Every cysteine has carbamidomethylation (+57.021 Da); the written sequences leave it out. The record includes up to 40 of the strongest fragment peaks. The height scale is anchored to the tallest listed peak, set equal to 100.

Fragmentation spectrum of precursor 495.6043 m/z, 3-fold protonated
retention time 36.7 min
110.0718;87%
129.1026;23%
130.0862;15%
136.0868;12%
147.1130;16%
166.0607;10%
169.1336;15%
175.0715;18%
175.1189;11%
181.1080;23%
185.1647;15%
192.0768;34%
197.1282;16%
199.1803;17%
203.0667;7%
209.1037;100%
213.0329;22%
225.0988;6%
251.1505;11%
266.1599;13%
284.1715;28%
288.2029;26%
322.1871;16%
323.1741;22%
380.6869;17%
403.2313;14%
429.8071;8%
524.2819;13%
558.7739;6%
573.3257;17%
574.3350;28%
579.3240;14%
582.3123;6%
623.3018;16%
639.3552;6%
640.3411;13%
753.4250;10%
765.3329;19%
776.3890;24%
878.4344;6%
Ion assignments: {"b2+": 209.1037, "Imm-H": 110.0718, "y2+": 284.1715, "y1-H2O+": 129.1026, "a2+": 181.1080, "y1+": 147.1130, "b3+": 322.1871, "y1-NH3+": 130.0862, "y2-H2O+": 266.1599, "y5+": 640.3411, "int(HI)": 251.1505, "y6+": 753.4250, "int(SH)": 225.0988, "y10++": 582.3123}
ID: AHISVSHIQIDHK
Conf.: 99%
Modified residues: none
Elemental formula: C65H105N21O19
Precursor error: +1.0 ppm
Matched intensity: 47%
Bond coverage: 6 of 12
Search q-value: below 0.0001
Observed mass: 1483.791 Da
Residues whose order the peaks leave open: A1-H2, S4-H7, Q9-D11

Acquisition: organism=Drosophila melanogaster. The study examines how the CELF family RNA-binding protein Bruno 1 (Bru1) controls myofibril assembly, growth and maturation and a developmental splicing transition in Drosophila indirect flight muscle. Whole-proteome label-free mass spectrometry compared control (w1118) and bru1 mutant (bru1M2) flight muscle at 72 h after puparium formation and in 1-day adults, with 4 biological replicates per genotype, alongside mRNA-Seq. Sample details: material: flight muscle. Digest: trypsin. Setup: Q Exactive HF, HCD.